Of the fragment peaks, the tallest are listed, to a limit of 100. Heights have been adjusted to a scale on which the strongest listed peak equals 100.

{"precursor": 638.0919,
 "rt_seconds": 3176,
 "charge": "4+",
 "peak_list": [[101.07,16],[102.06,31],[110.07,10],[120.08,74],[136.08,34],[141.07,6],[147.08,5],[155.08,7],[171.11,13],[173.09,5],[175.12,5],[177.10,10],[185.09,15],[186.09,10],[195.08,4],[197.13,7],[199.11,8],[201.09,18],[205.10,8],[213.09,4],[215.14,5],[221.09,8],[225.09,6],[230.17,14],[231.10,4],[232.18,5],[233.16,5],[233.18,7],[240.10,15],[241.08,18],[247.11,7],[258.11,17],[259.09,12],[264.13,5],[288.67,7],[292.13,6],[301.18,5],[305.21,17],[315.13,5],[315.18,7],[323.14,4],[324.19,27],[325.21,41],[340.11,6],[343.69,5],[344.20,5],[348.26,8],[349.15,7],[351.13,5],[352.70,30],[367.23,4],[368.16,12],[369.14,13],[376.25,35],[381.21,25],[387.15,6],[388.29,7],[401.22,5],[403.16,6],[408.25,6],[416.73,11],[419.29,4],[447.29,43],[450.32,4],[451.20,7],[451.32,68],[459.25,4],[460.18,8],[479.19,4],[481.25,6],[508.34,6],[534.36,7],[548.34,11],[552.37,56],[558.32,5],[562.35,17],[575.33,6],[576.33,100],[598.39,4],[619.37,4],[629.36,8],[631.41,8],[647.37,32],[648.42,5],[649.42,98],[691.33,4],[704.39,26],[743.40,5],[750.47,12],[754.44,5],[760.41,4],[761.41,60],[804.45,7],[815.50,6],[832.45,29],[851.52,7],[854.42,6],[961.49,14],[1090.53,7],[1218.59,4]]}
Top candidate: [TMTpro]-AAEAGGAEEQYGFLTTPTK[TMTpro] [99%]
Molecular formula: C101[13C]14H179N23[15N]4O37 | Bonds covered: 15 of 18 | Protein match: Microtubule-associated protein 1B (MAP1B, P46821) | Observed mass: 2548.338 Da
Ion assignments:
y1	451.32
y2	552.37
y3	649.42
y3²⁺	325.21
y4	750.47
y5	851.52
b1	376.25
b2	447.29
b3	576.33
b4	647.37
b5	704.39
b6	761.41
b7	832.45
b8	961.49
b9	1090.53
b10	1218.59
y2-H2O	534.36
y3-H2O	631.41
b3-H2O	558.32
b4-H2O	629.36
b6-H2O	743.40
a1	348.26
a2	419.29
a3	548.34
a4	619.37
a7	804.45
internal TP-CO	171.11
internal AE-CO	173.09
internal GF-CO	177.10
internal AGG	186.09
internal LT-H2O	197.13
internal TP	199.11
internal AE	201.09
internal GF	205.10
internal LT	215.14
internal YG	221.09
internal EE-CO	231.10
internal EQ-H2O	240.10
internal EE-H2O	241.08
internal EQ	258.11
internal EE	259.09
internal QY-CO	264.13
internal QY	292.13
internal EAGG	315.13
internal QYG	349.15
internal YGF	368.16
internal EEQ-H2O	369.14
internal EEQ	387.15
internal YGFL	481.25
imm Q	101.07
imm E	102.06
imm F	120.08
imm Y	136.08
whole tag	305.21

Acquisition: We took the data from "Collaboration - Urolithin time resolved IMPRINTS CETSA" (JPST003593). The sample under study is from Homo sapiens. Sample details: strain: HEK293; material: cells; fraction: 8. Protein digestion was performed with trypsin. Spectra were acquired by HCD fragmentation; the instrument was Q Exactive.